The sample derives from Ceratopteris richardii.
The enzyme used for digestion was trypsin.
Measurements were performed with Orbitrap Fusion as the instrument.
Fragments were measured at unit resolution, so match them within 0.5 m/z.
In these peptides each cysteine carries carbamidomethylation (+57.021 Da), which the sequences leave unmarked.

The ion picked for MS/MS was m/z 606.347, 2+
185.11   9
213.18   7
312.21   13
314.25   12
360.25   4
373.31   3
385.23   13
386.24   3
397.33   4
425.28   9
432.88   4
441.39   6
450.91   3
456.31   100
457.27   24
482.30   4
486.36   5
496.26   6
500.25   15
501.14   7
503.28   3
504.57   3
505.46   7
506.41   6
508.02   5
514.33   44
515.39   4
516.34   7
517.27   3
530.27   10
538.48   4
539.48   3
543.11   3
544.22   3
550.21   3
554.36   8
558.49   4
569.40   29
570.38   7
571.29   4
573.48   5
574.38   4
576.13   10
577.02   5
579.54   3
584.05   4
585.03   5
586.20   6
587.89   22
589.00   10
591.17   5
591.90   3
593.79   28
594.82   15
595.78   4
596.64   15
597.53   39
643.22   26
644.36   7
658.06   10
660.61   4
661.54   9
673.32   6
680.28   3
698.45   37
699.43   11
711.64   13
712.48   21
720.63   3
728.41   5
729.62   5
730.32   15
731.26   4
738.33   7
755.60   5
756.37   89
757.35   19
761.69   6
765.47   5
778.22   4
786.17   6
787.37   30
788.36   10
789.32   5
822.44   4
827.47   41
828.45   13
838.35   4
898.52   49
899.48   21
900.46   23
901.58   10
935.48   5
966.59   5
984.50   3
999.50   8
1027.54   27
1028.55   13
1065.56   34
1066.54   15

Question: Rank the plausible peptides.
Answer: ALEAEEIPLVK, confident, 99%

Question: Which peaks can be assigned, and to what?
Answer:
185.11  b2
314.25  b3
385.23  b4
386.24  b4 isotope
456.31  y4
457.27  y4 isotope
496.26  b5-H2O
514.33  b5 or y9++
569.40  y5
570.38  y5 isotope
597.53  prec-H2O++
643.22  b6
644.36  b6 isotope
698.45  y6
699.43  y6 isotope
728.41  a7
738.33  b7-H2O
756.37  b7
757.35  b7 isotope
827.47  y7
828.45  y7 isotope
898.52  y8
899.48  y8 isotope
966.59  b9
1027.54  y9
1028.55  y9 isotope
1065.56  b10
1066.54  b10 isotope

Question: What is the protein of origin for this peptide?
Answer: NADH:flavin oxidoreductase/NADH oxidase N-terminal domain-containing protein (KP509_34G043100, A0A8T2QKV0), residues 147 to 157.

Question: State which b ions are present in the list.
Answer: b2, b3, b4, b6, b7, b9 and b10.